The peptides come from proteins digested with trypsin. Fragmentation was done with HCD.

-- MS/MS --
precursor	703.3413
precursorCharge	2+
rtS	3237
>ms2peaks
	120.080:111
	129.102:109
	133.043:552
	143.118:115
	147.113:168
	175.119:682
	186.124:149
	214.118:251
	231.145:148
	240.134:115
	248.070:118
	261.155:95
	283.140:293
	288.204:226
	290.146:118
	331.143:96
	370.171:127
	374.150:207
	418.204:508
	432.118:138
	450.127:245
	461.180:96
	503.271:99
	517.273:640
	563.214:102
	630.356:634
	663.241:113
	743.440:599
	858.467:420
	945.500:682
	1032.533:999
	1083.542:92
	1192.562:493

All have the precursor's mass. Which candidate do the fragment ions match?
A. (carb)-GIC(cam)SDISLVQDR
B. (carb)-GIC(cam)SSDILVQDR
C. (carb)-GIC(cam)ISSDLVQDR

Option B.

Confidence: confident
Labelled peaks:
ion	m/z
y(1)	175.119
y(2)	290.146
y(3)	418.204
y(4)	517.273
y(5)	630.356
y(6)	743.440
y(7)	858.467
y(8)	945.500
y(9)	1032.533
y(10)	1192.562
b(2)	214.118
b(3)	374.150
b(4)	461.180
b(6)	663.241
a(2)	186.124
internal C(cam)S	248.070
internal C(cam)SSD	450.127
immonium C(cam)	133.043